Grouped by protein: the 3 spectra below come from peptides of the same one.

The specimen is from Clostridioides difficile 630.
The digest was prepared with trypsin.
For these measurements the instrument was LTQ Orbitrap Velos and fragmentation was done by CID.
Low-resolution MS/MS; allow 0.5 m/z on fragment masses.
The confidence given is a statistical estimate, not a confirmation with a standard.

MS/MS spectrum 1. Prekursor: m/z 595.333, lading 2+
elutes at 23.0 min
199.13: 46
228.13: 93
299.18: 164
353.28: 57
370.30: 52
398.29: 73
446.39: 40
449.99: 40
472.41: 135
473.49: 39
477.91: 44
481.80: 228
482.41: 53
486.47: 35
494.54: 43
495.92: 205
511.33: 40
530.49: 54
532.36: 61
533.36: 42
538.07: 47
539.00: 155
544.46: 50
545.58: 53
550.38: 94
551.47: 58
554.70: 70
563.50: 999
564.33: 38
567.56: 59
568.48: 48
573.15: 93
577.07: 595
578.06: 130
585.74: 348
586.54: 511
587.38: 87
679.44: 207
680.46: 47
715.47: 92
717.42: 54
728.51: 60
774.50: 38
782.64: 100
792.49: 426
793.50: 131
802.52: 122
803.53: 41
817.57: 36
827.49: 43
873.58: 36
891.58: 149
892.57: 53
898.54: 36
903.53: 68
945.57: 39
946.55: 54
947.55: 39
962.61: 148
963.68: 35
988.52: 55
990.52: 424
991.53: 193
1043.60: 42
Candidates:
* LNAVLEQM[Oxidation]KK [99%]
What each peak is: 228.13 is b(2), 299.18 is b(3), 370.30 is a(4), 398.29 is b(4), 446.39 is y(7)++, 481.80 is y(8)++, 511.33 is b(5), 532.36 is y(4)-H2O, 539.00 is y(9)++, 550.38 is y(4), 586.54 is precursor-H2O++, 679.44 is y(5), 680.46 is y(5) 13C, 774.50 is y(6)-H2O, 792.49 is y(6), 793.50 is y(6) 13C, 873.58 is y(7)-H2O, 891.58 is y(7), 892.57 is y(7) 13C, 898.54 is b(8)-NH3, 945.57 is y(8)-NH3, 962.61 is y(8), 963.68 is y(8) 13C, 1043.60 is b(9)

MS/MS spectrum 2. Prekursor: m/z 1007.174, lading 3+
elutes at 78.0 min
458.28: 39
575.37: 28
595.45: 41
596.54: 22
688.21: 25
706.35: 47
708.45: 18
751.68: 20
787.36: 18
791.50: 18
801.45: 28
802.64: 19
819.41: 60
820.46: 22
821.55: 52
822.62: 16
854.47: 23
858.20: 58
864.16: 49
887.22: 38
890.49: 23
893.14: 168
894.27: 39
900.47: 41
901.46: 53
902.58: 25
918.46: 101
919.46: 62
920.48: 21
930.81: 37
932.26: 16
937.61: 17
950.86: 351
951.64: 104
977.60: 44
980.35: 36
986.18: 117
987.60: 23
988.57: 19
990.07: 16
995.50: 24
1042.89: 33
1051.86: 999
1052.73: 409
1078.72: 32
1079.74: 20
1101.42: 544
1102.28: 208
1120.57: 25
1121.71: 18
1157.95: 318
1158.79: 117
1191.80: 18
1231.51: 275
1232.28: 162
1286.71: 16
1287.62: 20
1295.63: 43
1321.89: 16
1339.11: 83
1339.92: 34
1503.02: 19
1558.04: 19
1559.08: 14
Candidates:
* DDISQM[Oxidation]LVSDPTSIFYLTGVLIHPGER [99%]
What each peak is: 458.28 is y(4), 595.45 is y(5), 706.35 is b(6), 708.45 is y(6), 801.45 is b(7)-H2O, 802.64 is b(7)-H2O 13C, 819.41 is b(7), 820.46 is b(7) 13C, 821.55 is y(7), 822.62 is y(7) 13C, 890.49 is a(8), 893.14 is y(24)+++ or y(16)-H2O++, 900.47 is b(8)-H2O, 901.46 is b(8)-NH3, 918.46 is b(8), 919.46 is b(8) 13C, 950.86 is y(17)++, 977.60 is y(9), 1051.86 is y(19)++, 1078.72 is y(10), 1079.74 is y(10) 13C, 1101.42 is y(20)++, 1120.57 is b(10), 1121.71 is b(10) 13C, 1157.95 is y(21)++, 1231.51 is y(22)++, 1339.11 is y(24)++

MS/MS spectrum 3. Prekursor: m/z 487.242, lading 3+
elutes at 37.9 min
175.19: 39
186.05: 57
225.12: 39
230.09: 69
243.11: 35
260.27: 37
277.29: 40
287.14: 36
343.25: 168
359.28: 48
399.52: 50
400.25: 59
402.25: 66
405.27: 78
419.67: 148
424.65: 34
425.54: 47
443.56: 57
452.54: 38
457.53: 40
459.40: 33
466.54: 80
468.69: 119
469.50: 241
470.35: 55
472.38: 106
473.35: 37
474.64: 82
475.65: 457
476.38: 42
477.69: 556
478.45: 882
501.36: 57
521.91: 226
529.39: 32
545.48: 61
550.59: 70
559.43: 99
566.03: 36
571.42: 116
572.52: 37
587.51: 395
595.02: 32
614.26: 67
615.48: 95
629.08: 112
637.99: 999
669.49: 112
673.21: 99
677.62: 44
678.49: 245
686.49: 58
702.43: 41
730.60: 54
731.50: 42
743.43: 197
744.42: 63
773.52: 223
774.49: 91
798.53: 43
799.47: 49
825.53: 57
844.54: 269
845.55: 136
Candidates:
* NATMGVDKNWPAR [99%]
What each peak is: 175.19 is y(1), 186.05 is b(2), 287.14 is b(3), 343.25 is y(3), 521.91 is y(9)++, 529.39 is y(4), 559.43 is b(10)++, 587.51 is y(10)++, 637.99 is y(11)++, 673.21 is y(12)++

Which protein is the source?
Peptidase, M24 family (CD630_26130, Q182U6).

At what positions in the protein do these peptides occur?
LNAVLEQMKK (6-15), DDISQMLVSDPTSIFYLTGVLIHPGER (16-42), NATMGVDKNWPAR (92-104).

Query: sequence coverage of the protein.
The protein has 358 residues and they cover 50 of them (14%).